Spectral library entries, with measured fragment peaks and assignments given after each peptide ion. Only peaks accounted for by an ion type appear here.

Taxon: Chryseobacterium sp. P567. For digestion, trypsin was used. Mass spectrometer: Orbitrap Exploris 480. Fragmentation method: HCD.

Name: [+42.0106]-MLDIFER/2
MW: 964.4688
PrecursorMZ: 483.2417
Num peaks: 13
120.08 100 imm F
146.06 6 a1
158.09 5 y1-NH3
175.12 36 y1
259.15 24 a2
304.16 8 y2
402.17 9 b3
434.20 10 y3-NH3
451.23 19 y3
547.28 5 y4-NH3
564.31 42 y4
679.34 63 y5
792.43 11 y6
Confidence in the match: very high

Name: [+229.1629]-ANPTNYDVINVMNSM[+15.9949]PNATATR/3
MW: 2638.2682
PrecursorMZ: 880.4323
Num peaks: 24
136.08 19 imm Y
175.12 16 y1
230.17 60 cleaved tag
301.21 8 b1
347.20 7 y3
393.14 7 internal NYD
415.25 29 b2
448.25 8 y4
613.36 17 b4
727.39 29 b5
730.38 62 y7
813.42 6 y8-CH4SO
890.45 12 b6
900.45 9 y9-CH4SO
964.45 8 y9
1005.48 100 b7
1014.50 23 y10-CH4SO
1078.49 11 y10
1104.55 54 b8
1145.54 32 y11-CH4SO
1209.53 14 y11
1217.63 12 b9
1331.68 13 b10
1358.65 14 y13-CH4SO
Confidence in the match: very high

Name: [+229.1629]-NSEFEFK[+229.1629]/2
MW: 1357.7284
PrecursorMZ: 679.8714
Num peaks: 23
120.08 6 imm F
230.17 100 cleaved tag
316.22 10 a1
344.21 32 b1
376.28 51 y1
403.25 9 a2
431.25 16 b2
523.34 43 y2
532.29 15 a3
542.28 4 b3-H2O
560.29 41 b3
634.38 3 y3-H2O
652.38 23 y3
670.87 15 p-H2O²⁺
671.36 35 p-NH3²⁺
707.36 22 b4
799.45 32 y4
808.40 13 a5
836.40 52 b5
928.50 14 y5
955.47 9 a6
983.47 20 b6
1015.53 30 y6
Confidence in the match: very high

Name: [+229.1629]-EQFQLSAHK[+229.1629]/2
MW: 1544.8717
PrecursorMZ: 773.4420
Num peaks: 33
110.07 11 imm H
230.17 100 cleaved tag
331.22 21 a1
359.21 42 b1
376.28 73 y1
459.28 11 a2
487.27 46 b2
513.33 63 y2
584.37 28 y3
606.34 17 a3
634.34 31 b3
653.39 4 y4-H2O
671.40 58 y4
734.40 16 a4
762.40 62 b4
764.44 24 p-H2O²⁺
764.93 29 p-NH3²⁺
784.49 35 y5
847.49 9 a5
875.48 42 b5
894.53 5 y6-H2O
895.52 8 y6-NH3
912.55 19 y6
934.52 4 a6
944.50 9 b6-H2O
962.51 42 b6
1005.56 9 a7
1015.54 20 b7-H2O
1033.55 39 b7
1059.61 24 y7
1142.62 15 a8
1170.61 31 b8
1187.67 20 y8
Confidence in the match: very high